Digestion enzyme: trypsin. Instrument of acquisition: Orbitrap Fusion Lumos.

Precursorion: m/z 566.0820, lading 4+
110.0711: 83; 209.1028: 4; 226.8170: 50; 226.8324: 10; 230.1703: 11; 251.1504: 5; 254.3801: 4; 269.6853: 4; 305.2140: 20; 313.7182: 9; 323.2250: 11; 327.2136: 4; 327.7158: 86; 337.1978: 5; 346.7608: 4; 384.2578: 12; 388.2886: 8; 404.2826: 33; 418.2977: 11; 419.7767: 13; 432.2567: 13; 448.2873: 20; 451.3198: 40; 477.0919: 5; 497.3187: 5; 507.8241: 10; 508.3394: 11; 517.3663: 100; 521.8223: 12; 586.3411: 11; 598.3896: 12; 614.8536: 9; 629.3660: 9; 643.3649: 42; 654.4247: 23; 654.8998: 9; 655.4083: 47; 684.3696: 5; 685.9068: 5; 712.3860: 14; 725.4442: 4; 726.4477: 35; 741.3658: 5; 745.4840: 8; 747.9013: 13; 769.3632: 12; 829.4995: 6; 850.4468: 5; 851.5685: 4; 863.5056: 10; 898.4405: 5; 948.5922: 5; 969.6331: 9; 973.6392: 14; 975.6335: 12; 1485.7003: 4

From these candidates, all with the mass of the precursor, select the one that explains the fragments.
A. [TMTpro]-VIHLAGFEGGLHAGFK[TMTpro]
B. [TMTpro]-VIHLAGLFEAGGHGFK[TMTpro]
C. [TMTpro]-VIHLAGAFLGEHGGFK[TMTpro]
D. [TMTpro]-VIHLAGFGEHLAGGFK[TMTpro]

Choice A ([TMTpro]-VIHLAGFEGGLHAGFK[TMTpro]). b and y ions matched to peaks: 19 for A, 12 for B, 12 for C and 14 for D.

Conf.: 99%
Peak identities: 110.0711: imm H | 209.1028: int. HA | 251.1504: int. IH | 305.2140: whole tag | 327.7158: b3++ | 384.2578: b4++ | 404.2826: b1+ | 419.7767: b5++ | 432.2567: y5++ | 448.2873: b6++ | 451.3198: y1+ | 517.3663: b2+ | 521.8223: b7++ | 586.3411: b8++ | 598.3896: y2+ | 614.8536: b9++ | 643.3649: b10++ | 654.4247: b3+ | 655.4083: y3+ | 712.3860: y11++ | 726.4477: y4+ | 747.9013: y12++ | 863.5056: y5+